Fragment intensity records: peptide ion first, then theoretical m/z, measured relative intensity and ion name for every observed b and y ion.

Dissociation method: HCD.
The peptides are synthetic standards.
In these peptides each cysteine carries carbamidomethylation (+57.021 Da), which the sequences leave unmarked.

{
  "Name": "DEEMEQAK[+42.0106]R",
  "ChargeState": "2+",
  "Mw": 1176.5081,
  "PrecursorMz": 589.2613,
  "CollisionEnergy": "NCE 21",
  "mz_array": [175.119,245.077,345.224,374.119,402.705,416.262,467.227,505.160,544.320,634.202,673.363,762.261,804.403,833.298,933.446,1003.404],
  "intensity_array": [34,74,28,88,7,51,33,23,61,23,100,12,85,11,58,15],
  "ion": ["y1","b2","y2","b3","y6²⁺","y3","y7²⁺","b4","y4","b5","y5","b6","y6","b7","y7","b8"]
}

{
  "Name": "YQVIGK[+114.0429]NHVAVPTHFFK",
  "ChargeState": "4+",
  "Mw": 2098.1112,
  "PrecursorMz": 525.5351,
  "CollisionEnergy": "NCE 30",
  "mz_array": [147.113,289.658,292.129,294.181,388.708,391.198,438.242,441.250,473.761,513.612,523.295,532.620,570.314,578.309,591.825,603.337,648.846,662.362,679.356,769.915,776.409,798.426,803.441,854.968,875.477,946.515,1045.583,1182.642],
  "intensity_array": [6,4,69,6,19,15,3,9,1,3,4,7,15,9,2,7,5,2,5,9,50,100,2,22,7,21,4,1],
  "ion": ["y1","y4²⁺","b2","y2","y6²⁺","b3","y7²⁺","y3","y8²⁺","y12³⁺","y9²⁺","y13³⁺","y14³⁺","y4","y10²⁺","y15³⁺","y11²⁺","b11²⁺","y5","y12²⁺","y6","y13²⁺","b6","y14²⁺","y7","y8","y9","y10"]
}

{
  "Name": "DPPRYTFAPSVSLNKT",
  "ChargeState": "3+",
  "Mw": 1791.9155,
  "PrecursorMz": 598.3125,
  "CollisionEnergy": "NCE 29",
  "mz_array": [120.066,213.087,248.160,362.203,365.680,423.240,439.214,458.759,474.732,475.287,523.259,562.320,566.775,616.309,629.304,661.388,730.352,748.420,773.388,790.925,845.473,877.420,916.510,948.457,1132.542],
  "intensity_array": [8,8,10,13,7,100,23,6,74,5,4,37,3,2,1,18,11,27,2,14,69,25,5,44,3],
  "ion": ["y1","b2","y2","y3","b6²⁺","y8²⁺","b7²⁺","y9²⁺","b8²⁺","y4","b9²⁺","y5","b10²⁺","b11²⁺","b5","y6","b6","y7","b14²⁺","y14²⁺","y8","b7","y9","b8","b10"]
}

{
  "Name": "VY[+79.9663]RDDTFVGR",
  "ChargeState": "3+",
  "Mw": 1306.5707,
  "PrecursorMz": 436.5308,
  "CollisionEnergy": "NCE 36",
  "mz_array": [175.119,232.140,307.620,331.209,343.105,365.134,478.277,483.244,499.206,579.325,604.758,614.233,694.352,729.260,809.379,830.308,977.376],
  "intensity_array": [56,64,5,100,9,18,58,8,9,28,57,18,7,47,8,10,6],
  "ion": ["y1","y2","b4²⁺","y3","b2","b5²⁺","y4","y8²⁺","b3","y5","y9²⁺","b4","y6","b5","y7","b6","b7"]
}

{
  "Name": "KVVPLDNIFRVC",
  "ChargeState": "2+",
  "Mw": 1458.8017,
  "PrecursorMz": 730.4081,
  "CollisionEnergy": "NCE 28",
  "mz_array": [179.048,228.171,278.117,327.239,434.218,537.376,567.292,581.286,591.853,616.826,641.388,652.403,694.370,808.413,923.440,1036.524,1133.577,1232.646,1331.714],
  "intensity_array": [5,7,1,51,2,1,23,5,4,21,6,5,2,12,6,4,100,17,5],
  "ion": ["y1","b2","y2","b3","y3","b5","y9²⁺","y4","b10²⁺","y10²⁺","b11²⁺","b6","y5","y6","y7","y8","y9","y10","y11"]
}

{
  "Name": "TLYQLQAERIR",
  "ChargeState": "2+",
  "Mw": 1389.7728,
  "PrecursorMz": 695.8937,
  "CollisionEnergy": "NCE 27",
  "mz_array": [175.119,215.139,288.203,378.202,386.725,443.267,444.304,506.261,507.296,552.296,573.347,588.828,619.345,644.384,645.370,747.404,772.442,885.526,947.483,1013.585,1103.584,1176.648,1216.668],
  "intensity_array": [100,69,22,31,3,6,79,24,23,5,11,78,26,24,18,6,31,23,13,15,22,5,52],
  "ion": ["y1","b2","y2","b3","y6²⁺","y7²⁺","y3","b4","y8²⁺","b9²⁺","y4","y9²⁺","b5","y5","y10²⁺","b6","y6","y7","b8","y8","b9","y9","b10"]
}

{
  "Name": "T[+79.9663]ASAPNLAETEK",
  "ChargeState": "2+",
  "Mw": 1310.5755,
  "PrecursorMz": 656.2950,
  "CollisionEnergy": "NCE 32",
  "mz_array": [147.113,253.058,276.155,340.090,377.203,451.235,486.753,506.246,577.283,690.367,804.410,901.463,972.500,1059.532,1130.569],
  "intensity_array": [5,6,3,4,8,18,3,7,12,7,7,100,22,8,1],
  "ion": ["y1","b2","y2","b3","y3","y8²⁺","y9²⁺","y4","y5","y6","y7","y8","y9","y10","y11"]
}

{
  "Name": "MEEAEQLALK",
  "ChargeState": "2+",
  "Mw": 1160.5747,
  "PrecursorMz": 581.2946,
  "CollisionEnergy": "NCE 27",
  "mz_array": [147.113,260.197,261.090,331.234,386.732,390.133,444.318,461.170,515.774,572.377,590.213,701.419,718.271,772.456,831.355,901.499,1030.542],
  "intensity_array": [10,9,59,12,2,16,9,5,2,11,2,23,2,42,2,100,40],
  "ion": ["y1","y2","b2","y3","y7²⁺","b3","y4","b4","y9²⁺","y5","b5","y6","b6","y7","b7","y8","y9"]
}

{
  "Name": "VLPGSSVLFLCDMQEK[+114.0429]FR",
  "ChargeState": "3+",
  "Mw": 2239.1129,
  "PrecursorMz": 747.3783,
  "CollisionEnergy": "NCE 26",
  "mz_array": [175.119,213.160,322.187,411.217,476.737,534.251,541.298,564.325,614.266,670.808,693.368,744.342,800.884,821.426,850.418,893.934,937.450,952.467,965.961,1014.487,1067.494,1227.525,1340.609,1487.677,1600.761],
  "intensity_array": [3,19,5,1,4,1,12,5,5,9,8,9,8,9,3,4,5,4,8,100,6,9,4,4,1],
  "ion": ["y1","b2","y2","y5²⁺","y6²⁺","y7²⁺","b6","y3","y8²⁺","y9²⁺","y4","y10²⁺","y11²⁺","y5","y12²⁺","y13²⁺","y14²⁺","y6","y15²⁺","y16²⁺","y7","y8","y9","y10","y11"]
}

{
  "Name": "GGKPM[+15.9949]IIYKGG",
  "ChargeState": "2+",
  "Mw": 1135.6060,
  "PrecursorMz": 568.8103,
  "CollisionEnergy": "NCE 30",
  "mz_array": [133.061,243.145,261.156,357.204,424.219,447.741,487.233,511.789,531.294,537.303,540.299,600.317,713.401,797.423,876.465,894.475],
  "intensity_array": [12,30,54,10,29,45,12,14,17,40,7,30,53,11,94,100],
  "ion": ["y2","b3","y3","b7²⁺","y4","y8²⁺","b5","y9²⁺","b10²⁺","y5","y10²⁺","b6","b7","y7","b8","y8"]
}

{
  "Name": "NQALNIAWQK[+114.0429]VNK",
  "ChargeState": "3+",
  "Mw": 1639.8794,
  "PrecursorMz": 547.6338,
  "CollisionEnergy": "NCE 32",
  "mz_array": [147.113,243.109,261.156,314.146,360.224,427.230,458.754,494.272,541.273,602.362,607.836,654.357,664.378,725.394,730.421,916.500,987.537,1100.621,1214.664],
  "intensity_array": [55,43,51,33,22,19,18,8,45,58,7,30,7,10,59,100,63,11,10],
  "ion": ["y1","b2","y2","b3","y3","b4","y6²⁺","y7²⁺","b5","y4","y9²⁺","b6","y10²⁺","b7","y5","y6","y7","y8","y9"]
}

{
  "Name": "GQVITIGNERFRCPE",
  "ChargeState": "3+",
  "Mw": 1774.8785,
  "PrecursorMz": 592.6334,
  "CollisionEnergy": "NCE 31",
  "mz_array": [148.060,186.087,245.113,285.156,398.240,432.711,582.764,639.306,689.830,746.372,795.906],
  "intensity_array": [4,55,2,19,2,1,14,15,74,100,77],
  "ion": ["y1","b2","y2","b3","b4","y6²⁺","y9²⁺","y10²⁺","y11²⁺","y12²⁺","y13²⁺"]
}